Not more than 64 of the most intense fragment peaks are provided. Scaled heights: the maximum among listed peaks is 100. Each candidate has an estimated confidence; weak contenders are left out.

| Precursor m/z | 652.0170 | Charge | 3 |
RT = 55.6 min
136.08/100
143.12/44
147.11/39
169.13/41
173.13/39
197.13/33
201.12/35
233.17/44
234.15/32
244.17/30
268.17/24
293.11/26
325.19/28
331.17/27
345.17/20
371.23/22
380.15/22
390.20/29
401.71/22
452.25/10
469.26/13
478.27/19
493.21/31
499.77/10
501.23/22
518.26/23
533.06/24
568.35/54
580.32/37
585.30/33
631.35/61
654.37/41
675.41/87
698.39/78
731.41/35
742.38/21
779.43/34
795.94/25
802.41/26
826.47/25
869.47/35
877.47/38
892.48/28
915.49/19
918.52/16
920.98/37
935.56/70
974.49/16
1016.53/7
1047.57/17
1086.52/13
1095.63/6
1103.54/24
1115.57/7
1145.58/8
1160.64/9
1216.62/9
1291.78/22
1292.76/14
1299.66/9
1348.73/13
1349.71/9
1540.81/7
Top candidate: LSYEISTLEKDVDKVSK 99%
Cleavages seen: 12 of 16; Protein match: Heat shock protein 101 (PF3D7_1116800, Q8IIJ8); Protein positions: 451-467; Organism: Plasmodium falciparum; Neutral mass: 1953.029 Da; Residues whose order the peaks leave open: K10-D11, V12-V15
Ions assigned: immonium Y (136.08), y1 (147.11), a2 (173.13), b2 (201.12), y2 (234.15), y11(2+) (631.35), y6 (675.41), y13(2+) (731.41), y14(2+) (795.94), b14-H2O(2+) (802.41), y15(2+) (877.47), y8 (918.52), y16(2+) (920.98), y9 (1047.57), y10 (1160.64), y12 (1348.73)

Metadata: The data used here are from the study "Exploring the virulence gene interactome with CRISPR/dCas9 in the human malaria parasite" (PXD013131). The sample derives from Plasmodium falciparum 3D7. Recorded for this sample: strain: 3D7. Cleaved with trypsin. Fragmentation: HCD; instrument: Q Exactive HF-X.